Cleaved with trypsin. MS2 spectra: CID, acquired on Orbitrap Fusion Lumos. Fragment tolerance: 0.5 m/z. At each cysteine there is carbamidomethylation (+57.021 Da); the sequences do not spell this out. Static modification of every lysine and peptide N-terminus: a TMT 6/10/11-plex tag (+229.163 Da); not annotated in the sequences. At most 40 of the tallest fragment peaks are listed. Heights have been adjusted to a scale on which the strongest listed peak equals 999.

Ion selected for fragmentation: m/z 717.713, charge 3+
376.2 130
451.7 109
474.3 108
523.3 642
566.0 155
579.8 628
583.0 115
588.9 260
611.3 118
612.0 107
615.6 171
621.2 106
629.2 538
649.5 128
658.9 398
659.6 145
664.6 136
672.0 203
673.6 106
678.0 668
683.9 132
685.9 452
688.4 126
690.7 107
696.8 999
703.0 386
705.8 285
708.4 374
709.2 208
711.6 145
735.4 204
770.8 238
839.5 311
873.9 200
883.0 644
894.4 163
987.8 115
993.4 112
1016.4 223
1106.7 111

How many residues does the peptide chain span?
Its length is 17 residues.

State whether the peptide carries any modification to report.
Modifications to report: none.

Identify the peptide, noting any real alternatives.
FCQQHDIVIVAHSPLGT - confident

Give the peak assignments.
883.0 (b13^2) | 523.3 (b6^2) | 579.8 (b7^2) | 629.2 (b8^2) | 685.9 (b9^2) | 839.5 (b12^2) | 770.8 (b11^2) | 1016.4 (b16^2) | 894.4 (y9) | 611.3 (y6) | 1106.7 (y11) | 474.3 (y5)

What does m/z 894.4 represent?
Ion y9 is the peak at m/z 894.4: the last 9 residues (IVAHSPLGT), charge 1+.

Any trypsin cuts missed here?
No missed sites.